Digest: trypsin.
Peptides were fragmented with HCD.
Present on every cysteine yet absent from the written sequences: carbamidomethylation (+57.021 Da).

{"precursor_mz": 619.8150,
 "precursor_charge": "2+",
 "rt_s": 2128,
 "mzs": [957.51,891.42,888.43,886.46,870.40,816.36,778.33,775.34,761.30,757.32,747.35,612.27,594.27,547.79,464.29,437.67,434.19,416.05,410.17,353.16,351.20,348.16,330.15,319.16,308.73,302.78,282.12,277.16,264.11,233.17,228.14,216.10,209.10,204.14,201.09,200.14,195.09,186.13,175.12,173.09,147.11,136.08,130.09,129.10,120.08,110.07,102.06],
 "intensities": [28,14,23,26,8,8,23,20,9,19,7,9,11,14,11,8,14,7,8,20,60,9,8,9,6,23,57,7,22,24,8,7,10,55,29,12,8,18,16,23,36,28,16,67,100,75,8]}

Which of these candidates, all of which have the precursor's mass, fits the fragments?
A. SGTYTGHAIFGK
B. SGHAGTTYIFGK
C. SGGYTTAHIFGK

The answer is SGHAGTTYIFGK, option B. The counts of b and y ions that match are 7 for A, 13 for B and 7 for C.

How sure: high
Labelled peaks:
y1: 147.11
y2: 204.14
y3: 351.20
y4: 464.29
y8: 886.46
y9: 957.51
y10²⁺: 547.79
b3: 282.12
b4: 353.16
b5: 410.17
b7: 612.27
b8: 775.34
b9: 888.43
y1-H2O: 129.10
y1-NH3: 130.09
y2-H2O: 186.13
b3-H2O: 264.11
b7-H2O: 594.27
b8-H2O: 757.32
a8: 747.35
int. GH: 195.09
int. HA: 209.10
int. YI: 277.16
H immonium: 110.07
F immonium: 120.08
Y immonium: 136.08